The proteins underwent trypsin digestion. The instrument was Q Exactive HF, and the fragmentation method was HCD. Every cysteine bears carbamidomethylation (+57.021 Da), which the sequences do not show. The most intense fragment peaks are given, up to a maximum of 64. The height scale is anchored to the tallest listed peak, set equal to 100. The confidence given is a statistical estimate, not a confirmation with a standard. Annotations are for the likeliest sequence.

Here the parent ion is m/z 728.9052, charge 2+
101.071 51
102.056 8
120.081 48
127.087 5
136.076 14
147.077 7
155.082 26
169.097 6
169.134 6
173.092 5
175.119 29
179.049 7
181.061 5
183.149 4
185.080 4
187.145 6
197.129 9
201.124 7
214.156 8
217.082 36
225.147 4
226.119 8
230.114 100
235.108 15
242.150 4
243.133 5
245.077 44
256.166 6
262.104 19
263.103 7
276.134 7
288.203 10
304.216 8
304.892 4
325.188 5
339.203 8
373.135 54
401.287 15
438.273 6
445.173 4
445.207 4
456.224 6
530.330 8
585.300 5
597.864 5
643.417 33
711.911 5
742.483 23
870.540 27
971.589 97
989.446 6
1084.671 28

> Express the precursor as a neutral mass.
1455.796 Da, found by subtracting 1.00728 from the m/z and multiplying the difference by 2.

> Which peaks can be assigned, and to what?
mz,ion
175.119,y1+ +R
288.203,y2+ +L
401.287,y3+ +L
530.330,y4+ +E
643.417,y5+ +L
742.483,y6+ +V
870.540,y7+ +Q
971.589,y8+ +T
1084.671,y9+ +I
245.077,b2+ +DE
373.135,b3+ +Q
597.864,y10-H2O++
217.082,a2+
214.156,QI-CO internal
230.114,TQ internal
242.150,QI internal
243.133,LE internal
101.071,immonium Q
102.056,immonium E

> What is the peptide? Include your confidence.
#1 DEQITQVLELLR	firm, 99%